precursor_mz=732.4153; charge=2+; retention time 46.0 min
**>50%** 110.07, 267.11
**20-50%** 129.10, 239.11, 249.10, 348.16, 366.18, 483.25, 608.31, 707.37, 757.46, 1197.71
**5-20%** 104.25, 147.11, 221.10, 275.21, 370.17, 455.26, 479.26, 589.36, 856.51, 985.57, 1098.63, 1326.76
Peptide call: HEVLEVPASNIKK
Confidence: 99%
PTMs: none
Chemical formula: C65H110N18O20
Theoretical neutral mass: 1462.8144 Da
Precursor mass error: +1.1 ppm
Share of listed intensity explained: 92%
Bonds covered: 9 of 12
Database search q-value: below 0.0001
Protein: Small ribosomal subunit protein uS8 (rpsH, P66632)
Position in protein: 22-34
Species: Streptococcus pneumoniae
Peak identities:
147.11 → y1
275.21 → y2
589.36 → y5
757.46 → y7
856.51 → y8
985.57 → y9
1098.63 → y10
1197.71 → y11
1326.76 → y12
267.11 → b2
366.18 → b3
479.26 → b4
608.31 → b5
707.37 → b6
129.10 → y1-H2O
249.10 → b2-H2O
348.16 → b3-H2O
239.11 → a2
370.17 → int(PASN)
110.07 → immonium H

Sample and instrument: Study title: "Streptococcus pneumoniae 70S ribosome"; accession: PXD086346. The sample under study is from Streptococcus pneumoniae TIGR4. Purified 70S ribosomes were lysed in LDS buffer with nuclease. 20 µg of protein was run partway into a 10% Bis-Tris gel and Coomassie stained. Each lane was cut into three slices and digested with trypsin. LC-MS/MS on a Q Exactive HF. Conditions of this sample: strain: TIGR4; material: purified 70S ribosome; extract: in-gel trypsin digest, three gel slices. Digestion: trypsin. What were the spectra measured on? Q Exactive HF.